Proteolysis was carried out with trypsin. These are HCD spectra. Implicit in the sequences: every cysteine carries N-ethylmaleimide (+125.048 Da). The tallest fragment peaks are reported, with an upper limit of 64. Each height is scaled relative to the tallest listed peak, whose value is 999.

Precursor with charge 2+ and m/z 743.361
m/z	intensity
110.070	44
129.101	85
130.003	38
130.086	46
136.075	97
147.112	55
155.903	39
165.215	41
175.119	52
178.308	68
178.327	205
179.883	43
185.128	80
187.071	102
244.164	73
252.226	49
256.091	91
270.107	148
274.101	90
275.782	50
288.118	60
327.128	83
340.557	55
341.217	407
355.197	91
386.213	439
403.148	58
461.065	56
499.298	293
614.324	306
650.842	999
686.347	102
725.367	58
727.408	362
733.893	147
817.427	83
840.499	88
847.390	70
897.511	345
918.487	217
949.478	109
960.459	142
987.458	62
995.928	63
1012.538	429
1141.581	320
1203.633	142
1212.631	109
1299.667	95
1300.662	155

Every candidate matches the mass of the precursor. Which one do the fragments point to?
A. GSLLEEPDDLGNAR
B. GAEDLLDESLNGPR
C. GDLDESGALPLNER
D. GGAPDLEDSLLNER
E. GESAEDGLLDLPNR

E = GESAEDGLLDLPNR. Matched b and y ion counts: 1 for A, 1 for B, 1 for C, 3 for D and 12 for E.

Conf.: 99%
Identified fragments: 175.119 -> y1, 187.071 -> b2, 256.091 -> b3-H2O, 270.107 -> ESA-H2O internal, 274.101 -> b3, 288.118 -> ESA internal, 327.128 -> b4-H2O, 386.213 -> y3, 403.148 -> SAED internal, 499.298 -> y4, 614.324 -> y5, 727.408 -> y6, 840.499 -> y7, 897.511 -> y8, 1012.538 -> y9, 1141.581 -> y10, 1212.631 -> y11